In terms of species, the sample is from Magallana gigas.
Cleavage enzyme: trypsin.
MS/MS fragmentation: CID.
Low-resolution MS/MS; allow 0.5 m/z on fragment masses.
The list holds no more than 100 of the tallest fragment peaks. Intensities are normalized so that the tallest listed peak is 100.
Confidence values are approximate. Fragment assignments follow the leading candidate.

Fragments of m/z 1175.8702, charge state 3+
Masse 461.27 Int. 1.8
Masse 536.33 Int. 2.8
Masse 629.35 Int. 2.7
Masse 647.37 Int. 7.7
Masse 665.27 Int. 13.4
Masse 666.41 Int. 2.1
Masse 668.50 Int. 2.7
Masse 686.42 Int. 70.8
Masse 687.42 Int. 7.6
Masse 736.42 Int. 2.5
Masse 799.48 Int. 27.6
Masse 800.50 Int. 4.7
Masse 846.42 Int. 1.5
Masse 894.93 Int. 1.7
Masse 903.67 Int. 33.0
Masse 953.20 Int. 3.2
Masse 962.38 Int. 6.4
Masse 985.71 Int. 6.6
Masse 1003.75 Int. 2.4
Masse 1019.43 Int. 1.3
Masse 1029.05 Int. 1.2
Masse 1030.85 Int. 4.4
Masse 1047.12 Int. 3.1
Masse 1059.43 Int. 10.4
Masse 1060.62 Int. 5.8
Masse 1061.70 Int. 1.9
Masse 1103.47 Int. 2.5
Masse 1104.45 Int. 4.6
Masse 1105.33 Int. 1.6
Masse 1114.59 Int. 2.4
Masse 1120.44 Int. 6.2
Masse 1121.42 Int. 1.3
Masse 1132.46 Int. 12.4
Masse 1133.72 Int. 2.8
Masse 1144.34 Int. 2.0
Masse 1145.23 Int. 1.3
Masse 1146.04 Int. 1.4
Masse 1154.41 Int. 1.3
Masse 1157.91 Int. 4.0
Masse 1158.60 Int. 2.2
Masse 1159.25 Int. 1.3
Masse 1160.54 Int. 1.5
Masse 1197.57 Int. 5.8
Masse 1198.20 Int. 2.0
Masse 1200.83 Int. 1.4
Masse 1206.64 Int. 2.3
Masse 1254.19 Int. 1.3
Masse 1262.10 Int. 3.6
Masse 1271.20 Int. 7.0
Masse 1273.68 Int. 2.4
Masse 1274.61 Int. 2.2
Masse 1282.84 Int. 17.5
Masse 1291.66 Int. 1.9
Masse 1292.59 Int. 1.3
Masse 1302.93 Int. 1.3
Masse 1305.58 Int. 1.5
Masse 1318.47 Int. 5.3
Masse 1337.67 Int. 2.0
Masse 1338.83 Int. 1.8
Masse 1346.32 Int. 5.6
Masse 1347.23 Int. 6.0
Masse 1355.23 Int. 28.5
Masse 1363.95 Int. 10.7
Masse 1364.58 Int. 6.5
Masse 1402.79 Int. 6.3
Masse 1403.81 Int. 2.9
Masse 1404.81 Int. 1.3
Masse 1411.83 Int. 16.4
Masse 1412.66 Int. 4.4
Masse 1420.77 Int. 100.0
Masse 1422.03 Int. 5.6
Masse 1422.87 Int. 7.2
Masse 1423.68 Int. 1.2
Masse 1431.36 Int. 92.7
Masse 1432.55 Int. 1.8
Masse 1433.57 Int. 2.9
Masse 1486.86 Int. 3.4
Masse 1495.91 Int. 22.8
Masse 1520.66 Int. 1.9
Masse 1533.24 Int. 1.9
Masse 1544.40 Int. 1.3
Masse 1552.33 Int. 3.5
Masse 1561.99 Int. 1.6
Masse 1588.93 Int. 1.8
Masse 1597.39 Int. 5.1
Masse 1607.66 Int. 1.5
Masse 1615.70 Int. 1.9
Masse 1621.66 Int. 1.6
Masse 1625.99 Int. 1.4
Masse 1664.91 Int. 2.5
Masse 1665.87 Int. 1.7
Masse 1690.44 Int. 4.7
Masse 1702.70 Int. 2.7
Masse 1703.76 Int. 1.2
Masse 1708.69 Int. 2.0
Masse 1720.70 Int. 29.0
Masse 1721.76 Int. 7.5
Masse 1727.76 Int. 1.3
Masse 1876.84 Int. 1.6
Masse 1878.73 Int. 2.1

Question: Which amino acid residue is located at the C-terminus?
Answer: Lysine, K.

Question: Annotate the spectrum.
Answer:
686.42	y6
799.48	y7
903.67	y16^2+
953.20	y17^2+
1003.75	y18^2+
1047.12	y19^2+
1282.84	y24^2+
1347.23	y25^2+
1431.36	y27^2+
1495.91	y28^2+
1552.33	y29^2+
536.33	b5
665.27	b6
962.38	b9
1132.46	b11
1318.47	b13
1433.57	b14
1720.70	b17
1206.64	b23^2+
1271.20	b24^2+
1363.95	b26^2+
1420.77	b27^2+
1597.39	b31^2+
1690.44	b32^2+
647.37	b6-H2O
1702.70	b17-H2O
1262.10	b24-H2O^2+
1355.23	b26-H2O^2+
1411.83	b27-H2O^2+ or y13-H2O
666.41	b6 isotope
687.42	y6 isotope
800.50	y7 isotope
1703.76	b17-H2O isotope
1721.76	b17 isotope

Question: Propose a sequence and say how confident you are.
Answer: TSSFLEPAEGLGEDSTVNM(+15.99)DNNSESVIPQGAWK
Posterior probability: 0.99
Other candidates: nothing close

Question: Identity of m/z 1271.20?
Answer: It is b24^2+ at m/z 1271.20: the first 24 residues (TSSFLEPAEGLGEDSTVNMDNNSE), charge 2+.

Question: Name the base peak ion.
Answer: Peak m/z 1420.77 -> b27^2+: the first 27 residues (TSSFLEPAEGLGEDSTVNMDNNSESVI), charge 2+.